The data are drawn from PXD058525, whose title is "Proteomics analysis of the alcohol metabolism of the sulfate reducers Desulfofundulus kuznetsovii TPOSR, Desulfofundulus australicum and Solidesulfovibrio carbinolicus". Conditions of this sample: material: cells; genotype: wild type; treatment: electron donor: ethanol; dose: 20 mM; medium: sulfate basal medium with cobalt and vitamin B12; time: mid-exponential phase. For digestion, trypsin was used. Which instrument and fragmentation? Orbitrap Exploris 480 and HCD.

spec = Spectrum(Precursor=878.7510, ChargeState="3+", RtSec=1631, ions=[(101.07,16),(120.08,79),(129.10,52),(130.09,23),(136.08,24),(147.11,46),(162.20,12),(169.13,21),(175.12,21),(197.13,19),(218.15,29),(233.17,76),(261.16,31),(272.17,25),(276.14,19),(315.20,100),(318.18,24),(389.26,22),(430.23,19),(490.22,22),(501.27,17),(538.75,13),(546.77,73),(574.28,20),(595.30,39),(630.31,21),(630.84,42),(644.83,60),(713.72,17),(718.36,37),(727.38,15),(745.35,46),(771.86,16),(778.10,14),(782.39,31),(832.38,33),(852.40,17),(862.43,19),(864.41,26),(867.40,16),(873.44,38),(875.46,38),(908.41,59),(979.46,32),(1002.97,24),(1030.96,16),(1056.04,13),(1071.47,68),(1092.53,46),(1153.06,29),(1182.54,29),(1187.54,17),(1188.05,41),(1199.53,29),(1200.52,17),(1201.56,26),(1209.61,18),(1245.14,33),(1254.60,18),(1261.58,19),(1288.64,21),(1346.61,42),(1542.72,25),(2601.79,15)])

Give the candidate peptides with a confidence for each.
IFGVQSHHADPVFQYYDEADPAK
Certainty: 0.99

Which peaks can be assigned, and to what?
Imm-Q at 101.07, Imm-F at 120.08, y(1)-H2O at 129.10, y(1)-NH3 at 130.09, Imm-Y at 136.08, y(1) at 147.11, int(PV-CO) at 169.13, int(PV) at 197.13, y(2) at 218.15, a(2) at 233.17, b(2) at 261.16, int(FQ) at 276.14, y(3) at 315.20, b(3) at 318.18, y(4) at 430.23, y(5) at 501.27, b(10)++ at 546.77, b(11)++ at 595.30, y(6) at 630.31, b(12)++ at 644.83, b(13)++ at 718.36, y(7) at 745.35, y(13)++ at 771.86, b(14)++ at 782.39, y(8) at 908.41, b(17)++ at 1002.97, y(9) at 1071.47, b(10) at 1092.53, y(21)++ at 1187.54, y(21)++ isotope at 1188.05, y(10) at 1199.53, b(12) at 1288.64, y(11) at 1346.61, y(13) at 1542.72

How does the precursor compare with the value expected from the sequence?
We calculate m/z 878.7468, so the error is +4.7 ppm.